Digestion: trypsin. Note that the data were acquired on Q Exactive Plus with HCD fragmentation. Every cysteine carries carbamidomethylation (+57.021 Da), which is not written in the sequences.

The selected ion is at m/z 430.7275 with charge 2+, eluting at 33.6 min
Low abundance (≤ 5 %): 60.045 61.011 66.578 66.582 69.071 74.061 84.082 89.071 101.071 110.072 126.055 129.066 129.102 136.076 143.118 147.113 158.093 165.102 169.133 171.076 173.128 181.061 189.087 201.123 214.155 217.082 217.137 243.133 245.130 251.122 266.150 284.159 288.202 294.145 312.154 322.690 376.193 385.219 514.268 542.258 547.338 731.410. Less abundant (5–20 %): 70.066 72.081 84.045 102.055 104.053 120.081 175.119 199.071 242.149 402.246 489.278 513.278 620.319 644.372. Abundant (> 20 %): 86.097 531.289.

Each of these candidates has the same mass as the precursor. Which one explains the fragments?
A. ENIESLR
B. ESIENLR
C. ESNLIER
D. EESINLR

B, which is ESIENLR. Ion types: b and y; matched: 3 for A, 9 for B, 5 for C and 4 for D.

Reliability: 0.95
Peak annotations:
imm(S) 60.05
imm(E-H2O) 84.05
imm(L/I) 86.10
a1 102.06
y1-NH3 158.09
int(SI-CO) 173.13
y1 175.12
a2 189.09
b2-H2O 199.07
int(SI) 201.12
b2 217.08
int(IE) 243.13
y4++ 266.15
y2 288.20
b3-H2O 312.15
y5++ 322.69
y3-NH3 385.22
y3 402.25
y4-H2O 513.28
y4 531.29
y5 644.37
y6 731.41
Further peaks fit a co-eluting peptide: AGIMLNSR/2 at m/z 431.23, with b2 129.07, b3 242.15, y3 376.19, y4 489.28, y5 620.32